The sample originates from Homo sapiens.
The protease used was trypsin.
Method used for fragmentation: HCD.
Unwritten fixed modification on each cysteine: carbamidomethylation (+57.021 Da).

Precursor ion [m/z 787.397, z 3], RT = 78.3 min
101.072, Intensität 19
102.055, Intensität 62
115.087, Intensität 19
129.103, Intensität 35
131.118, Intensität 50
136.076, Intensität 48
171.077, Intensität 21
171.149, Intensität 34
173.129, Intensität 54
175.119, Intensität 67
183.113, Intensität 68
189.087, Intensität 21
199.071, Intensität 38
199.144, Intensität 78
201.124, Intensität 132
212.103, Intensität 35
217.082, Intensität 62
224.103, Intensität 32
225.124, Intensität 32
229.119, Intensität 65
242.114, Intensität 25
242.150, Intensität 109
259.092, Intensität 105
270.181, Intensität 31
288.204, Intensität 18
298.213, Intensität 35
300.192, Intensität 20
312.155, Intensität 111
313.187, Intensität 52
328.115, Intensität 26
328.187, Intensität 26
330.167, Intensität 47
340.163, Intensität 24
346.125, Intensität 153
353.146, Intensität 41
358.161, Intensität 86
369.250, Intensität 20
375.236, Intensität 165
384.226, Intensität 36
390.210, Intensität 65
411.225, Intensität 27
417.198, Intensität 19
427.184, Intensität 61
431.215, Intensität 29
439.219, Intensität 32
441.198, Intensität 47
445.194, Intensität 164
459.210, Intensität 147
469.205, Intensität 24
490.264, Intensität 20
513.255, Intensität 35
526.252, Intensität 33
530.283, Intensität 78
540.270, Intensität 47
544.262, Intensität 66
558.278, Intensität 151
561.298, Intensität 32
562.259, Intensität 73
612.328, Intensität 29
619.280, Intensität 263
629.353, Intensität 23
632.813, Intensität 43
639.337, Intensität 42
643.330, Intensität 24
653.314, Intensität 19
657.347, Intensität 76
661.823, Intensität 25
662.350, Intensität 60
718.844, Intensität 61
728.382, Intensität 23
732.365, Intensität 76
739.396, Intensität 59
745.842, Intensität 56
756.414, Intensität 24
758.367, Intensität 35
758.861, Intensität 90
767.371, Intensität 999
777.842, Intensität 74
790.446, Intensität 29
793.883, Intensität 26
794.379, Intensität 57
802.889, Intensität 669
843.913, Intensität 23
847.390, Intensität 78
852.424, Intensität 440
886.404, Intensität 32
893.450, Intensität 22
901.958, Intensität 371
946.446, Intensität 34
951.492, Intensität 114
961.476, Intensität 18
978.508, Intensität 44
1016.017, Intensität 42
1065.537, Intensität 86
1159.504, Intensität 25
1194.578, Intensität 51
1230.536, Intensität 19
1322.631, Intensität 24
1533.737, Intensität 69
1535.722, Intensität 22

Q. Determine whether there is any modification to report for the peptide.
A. The answer is no.

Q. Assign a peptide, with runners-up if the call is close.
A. LSEEVVVAPNQESGMKTADSLR [0.99]

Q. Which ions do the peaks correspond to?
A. 101.072 imm(Q) | 102.055 imm(E) | 171.149 VV-CO internal | 173.129 a2 | 175.119 y1 | 183.113 b2-H2O | 189.087 SE-CO internal | 199.071 SE-H2O internal | 199.144 VV internal | 201.124 b2 | 212.103 PN internal | 217.082 SE internal | 229.119 EV internal | 259.092 EE internal | 270.181 VVA internal | 288.204 y2 | 298.213 VVV internal | 312.155 b3-H2O | 328.115 SEE-H2O internal | 328.187 EVV internal | 330.167 b3 | 340.163 PNQ internal | 346.125 SEE internal | 358.161 EEV internal | 369.250 VVVA internal | 375.236 y3 | 431.215 a4 | 441.198 b4-H2O | 445.194 SEEV internal | 459.210 b4 | 469.205 PNQE internal | 490.264 y4 | 530.283 a5 | 540.270 b5-H2O | 558.278 b5 | 561.298 y5 | 629.353 a6 | 639.337 b6-H2O | 653.314 y12-NH3^2 | 657.347 b6 | 661.823 y12^2 | 662.350 y6 | 718.844 y13^2 | 756.414 b7 | 758.367 y14-H2O^2 | 758.861 y14-NH3^2 | 767.371 y14^2 | 790.446 y7 | 793.883 y15-H2O^2 | 794.379 y15-NH3^2 | 802.889 y15^2 | 843.913 y16-NH3^2 | 852.424 y16^2 | 893.450 y17-NH3^2 | 901.958 y17^2 | 951.492 y18^2 | 961.476 y9-NH3 | 978.508 y9 | 1016.017 y19^2 | 1065.537 y10 | 1194.578 y11 | 1322.631 y12 | 1533.737 y14

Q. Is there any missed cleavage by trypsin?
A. Total missed: 1 (after K16).

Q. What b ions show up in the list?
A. b2, b3, b4, b5, b6 and b7.

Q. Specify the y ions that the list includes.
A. y1, y2, y3, y4, y5, y6, y7, y9, y10, y11, y12, y13, y14, y15, y16, y17, y18 and y19.

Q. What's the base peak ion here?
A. m/z: 767.371 | Ion: y14^2 | Description: the last 14 residues (PNQESGMKTADSLR), charge 2+